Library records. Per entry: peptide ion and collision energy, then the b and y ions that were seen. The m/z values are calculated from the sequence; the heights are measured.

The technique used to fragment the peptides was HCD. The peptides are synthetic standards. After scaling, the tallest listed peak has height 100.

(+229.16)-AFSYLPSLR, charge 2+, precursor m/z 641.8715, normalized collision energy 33
175.119[98] [y1]
288.203[7] [y2]
301.207[63] [b1]
375.235[3] [y3]
448.276[27] [b2]
472.288[29] [y4]
535.308[27] [b3]
585.372[10] [y5]
698.371[70] [b4]
748.435[12] [y6]
811.455[100] [b5]
835.467[25] [y7]
982.536[40] [y8]
995.540[16] [b7]
1108.624[12] [b8]

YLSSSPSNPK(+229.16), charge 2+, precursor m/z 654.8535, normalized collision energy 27
277.155[22] [b2]
364.187[14] [b3]
376.276[4] [y1]
386.232[50] [y5(2+)]
429.748[12] [y6(2+)]
473.264[4] [y7(2+)]
473.328[72] [y2]
516.780[13] [y8(2+)]
538.251[9] [b5]
573.322[7] [y9(2+)]
587.371[7] [y3]
674.403[9] [y4]
771.456[100] [y5]
836.378[4] [b8]
858.488[17] [y6]
945.520[13] [y7]
1032.552[23] [y8]

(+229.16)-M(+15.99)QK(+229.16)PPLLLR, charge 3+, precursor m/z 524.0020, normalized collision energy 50
175.119[100] [y1]
288.203[11] [y2]
377.206[4] [b1]
401.287[8] [y3]
431.765[8] [b3(2+)]
514.371[2] [y4]
533.371[4] [y7(2+)]
597.400[3] [y8(2+)]
611.424[14] [y5]
708.477[41] [y6]

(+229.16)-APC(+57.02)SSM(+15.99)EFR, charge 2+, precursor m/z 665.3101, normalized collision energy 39
175.119[46] [y1]
301.207[100] [b1]
322.187[79] [y2]
398.260[2] [b2]
451.230[6] [y3]
515.210[6] [y8(2+)]
558.291[10] [b3]
645.323[10] [b4]
732.355[13] [b5]
772.329[1] [y6]
879.390[5] [b6]
932.360[1] [y7]
1008.433[4] [b7]
1029.413[8] [y8]
1155.501[2] [b8]

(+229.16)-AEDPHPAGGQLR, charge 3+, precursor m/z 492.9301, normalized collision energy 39
175.119[14] [y1]
301.207[7] [b1]
349.701[11] [y7(2+)]
390.198[2] [b5(2+)]
418.230[4] [y8(2+)]
430.250[13] [b2]
466.757[2] [y9(2+)]
530.305[16] [y5]
545.277[100] [b3]
601.342[19] [y6]
642.330[12] [b4]
698.394[90] [y7]
779.389[2] [b5]
835.453[1] [y8]

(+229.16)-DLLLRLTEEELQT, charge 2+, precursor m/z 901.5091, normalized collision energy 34
120.066[3] [y1]
248.124[10] [y2]
345.197[25] [b1]
361.208[2] [y3]
458.281[9] [b2]
527.845[4] [b7(2+)]
571.365[11] [b3]
592.366[15] [b8(2+)]
656.887[24] [b9(2+)]
684.449[8] [b4]
721.409[100] [b10(2+)]
777.951[50] [b11(2+)]
840.550[3] [b5]
841.980[81] [b12(2+)]
1118.569[3] [y9]
1183.725[3] [b8]
1231.653[3] [y10]
1312.767[4] [b9]
1344.737[2] [y11]
1441.810[15] [b10]
1457.821[8] [y12]
1554.894[9] [b11]

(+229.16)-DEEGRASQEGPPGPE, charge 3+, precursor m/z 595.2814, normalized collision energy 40
148.060[3] [y1]
245.113[67] [y2]
302.135[7] [y3]
345.197[8] [b1]
399.187[13] [y4]
408.706[4] [b5(2+)]
474.240[8] [b2]
487.741[7] [b7(2+)]
496.240[16] [y5]
551.770[32] [b8(2+)]
553.262[3] [y6]
603.282[9] [b3]
616.291[33] [b9(2+)]
644.802[100] [b10(2+)]
693.328[39] [b11(2+)]
741.855[16] [b12(2+)]
770.365[34] [b13(2+)]
1288.597[5] [b10]

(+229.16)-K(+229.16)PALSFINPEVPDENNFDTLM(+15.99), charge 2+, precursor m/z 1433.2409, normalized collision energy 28
166.053[5] [y1]
279.137[7] [y2]
380.185[4] [y3]
495.212[3] [y4]
587.428[52] [b1]
642.280[6] [y5]
755.518[4] [b3]
756.323[5] [y6]
778.466[8] [b10(2+)]
828.000[19] [b11(2+)]
868.602[14] [b4]
870.366[5] [y7]
934.040[5] [b13(2+)]
955.634[8] [b5]
998.561[2] [b14(2+)]
999.409[4] [y8]
1102.703[13] [b6]
1112.604[5] [b16(2+)]
1211.489[100] [y10]
1215.786[35] [b7]
1243.652[12] [b18(2+)]
1294.176[6] [b19(2+)]
1310.557[8] [y11]
1329.829[66] [b8]
1350.718[7] [b20(2+)]
1426.882[1] [b9]
1536.652[14] [y13]
1555.925[15] [b10]
1650.695[2] [y14]
1654.993[48] [b11]

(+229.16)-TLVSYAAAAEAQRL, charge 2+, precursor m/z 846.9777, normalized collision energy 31
288.203[7] [y2]
331.218[81] [b1]
416.262[2] [y3]
444.302[100] [b2]
487.299[56] [y4]
543.370[98] [b3]
616.341[7] [y5]
630.402[37] [b4]
681.872[5] [y13(2+)]
687.378[12] [y6]
758.416[19] [y7]
781.430[58] [b13(2+)]
793.466[28] [b5]
829.453[30] [y8]
864.503[37] [b6]
900.490[30] [y9]
935.540[23] [b7]
1006.577[21] [b8]
1063.553[19] [y10]
1077.614[14] [b9]
1150.585[63] [y11]
1206.657[21] [b10]
1249.654[37] [y12]
1277.694[7] [b11]
1362.738[23] [y13]

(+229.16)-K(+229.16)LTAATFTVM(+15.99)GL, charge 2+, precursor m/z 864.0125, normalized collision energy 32
189.123[2] [y2]
336.159[34] [y3]
435.227[6] [y4]
522.845[22] [b6(2+)]
536.275[2] [y5]
596.379[34] [b7(2+)]
646.903[100] [b8(2+)]
696.437[37] [b9(2+)]
700.512[4] [b2]
769.954[25] [b10(2+)]
798.465[9] [b11(2+)]
801.560[4] [b3]
872.597[5] [b4]
943.634[8] [b5]
1044.682[9] [b6]
1191.750[8] [b7]
1292.798[12] [b8]
1391.866[5] [b9]